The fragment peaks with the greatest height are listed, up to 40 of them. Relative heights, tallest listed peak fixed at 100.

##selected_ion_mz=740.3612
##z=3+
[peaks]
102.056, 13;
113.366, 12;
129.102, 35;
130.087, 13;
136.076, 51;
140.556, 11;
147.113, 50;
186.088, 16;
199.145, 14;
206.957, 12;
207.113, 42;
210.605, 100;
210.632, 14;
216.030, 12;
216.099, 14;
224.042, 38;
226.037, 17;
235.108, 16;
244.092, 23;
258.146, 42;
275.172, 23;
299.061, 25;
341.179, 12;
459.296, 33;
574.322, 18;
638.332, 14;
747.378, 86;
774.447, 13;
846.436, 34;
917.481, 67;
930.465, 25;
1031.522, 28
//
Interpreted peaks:
ion	m/z
y1 +K	147.113
y2 +Q	275.172
y4 +AL	459.296
y5 +D	574.322
y8 +NNQ	930.465
b2 +AY	235.108
b6	747.378
b7 +V	846.436
b8 +A	917.481
b9 +N	1031.522
y1-H2O	129.102
y1-NH3	130.087
y2-NH3	258.146
a2	207.113
AN internal	186.088
NE-CO internal	216.099
NE internal	244.092
imm E	102.056
imm Y	136.076
Interpretation: AYIRNEVANEENNQDALQK (0.99)
Mods: none
Theoretical neutral mass: 2218.0614 Da
Explained intensity: 68%
Cleavages seen: 10 of 18
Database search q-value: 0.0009
Termini: one end was not made by the enzyme

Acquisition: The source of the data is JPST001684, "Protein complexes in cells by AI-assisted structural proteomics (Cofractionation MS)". Sample: Bacillus subtilis subsp. subtilis str. 168. Recorded for this sample: strain: 168. Proteins were digested with trypsin. Measured on Q Exactive.